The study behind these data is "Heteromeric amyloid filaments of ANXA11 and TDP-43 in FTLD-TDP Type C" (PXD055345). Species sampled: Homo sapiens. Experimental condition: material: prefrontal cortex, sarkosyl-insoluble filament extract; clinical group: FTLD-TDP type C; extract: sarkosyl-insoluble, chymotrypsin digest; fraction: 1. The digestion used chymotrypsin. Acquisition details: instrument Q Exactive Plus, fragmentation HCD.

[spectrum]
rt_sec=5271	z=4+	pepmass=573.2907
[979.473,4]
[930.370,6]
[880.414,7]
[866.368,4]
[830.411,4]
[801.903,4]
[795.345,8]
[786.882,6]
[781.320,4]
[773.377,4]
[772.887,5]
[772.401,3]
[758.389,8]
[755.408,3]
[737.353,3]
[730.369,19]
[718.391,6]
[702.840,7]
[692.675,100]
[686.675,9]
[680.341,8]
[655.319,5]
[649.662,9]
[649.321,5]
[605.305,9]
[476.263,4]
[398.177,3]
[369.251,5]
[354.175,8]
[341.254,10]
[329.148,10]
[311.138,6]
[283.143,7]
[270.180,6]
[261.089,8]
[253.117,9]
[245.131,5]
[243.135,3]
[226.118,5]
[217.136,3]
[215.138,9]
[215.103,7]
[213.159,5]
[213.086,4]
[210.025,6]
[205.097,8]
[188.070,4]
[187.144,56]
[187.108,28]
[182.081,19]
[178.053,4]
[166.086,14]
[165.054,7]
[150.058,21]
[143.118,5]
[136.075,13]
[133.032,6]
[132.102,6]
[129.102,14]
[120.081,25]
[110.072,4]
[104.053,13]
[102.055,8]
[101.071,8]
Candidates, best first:
1. TIERMGSGVERMGPAIERMGL (0.99)
Mods: none
Molecular formula: C94H164N30O30S3
Calculated mass: 2289.1392 Da
Error: -2.4 ppm
Bonds covered: 12 of 20
Protein match: Heterogeneous nuclear ribonucleoprotein M (HNRNPM, P52272)
Residues: 507-527
Organism: Homo sapiens
Neutral mass: 2289.134 Da
Specificity: one end was not made by the enzyme
Order not fixed by the main ion series: R4-M5, G8-V9, E10-G13, P14-A15, R18-G20
Annotated peaks:
132.102 → y1
476.263 → y4
605.305 → y5
718.391 → y6
680.341 → y12^2+
758.389 → y14^2+
801.903 → y15^2+
830.411 → y16^2+
649.662 → y18^3+
692.675 → y19^3+
730.369 → y20^3+
215.138 → b2
702.840 → b13^2+
786.882 → b15^2+
772.401 → y7-NH3
187.144 → a2
226.118 → internal GPA
243.135 → internal IE
102.055 → Imm-E
104.053 → Imm-M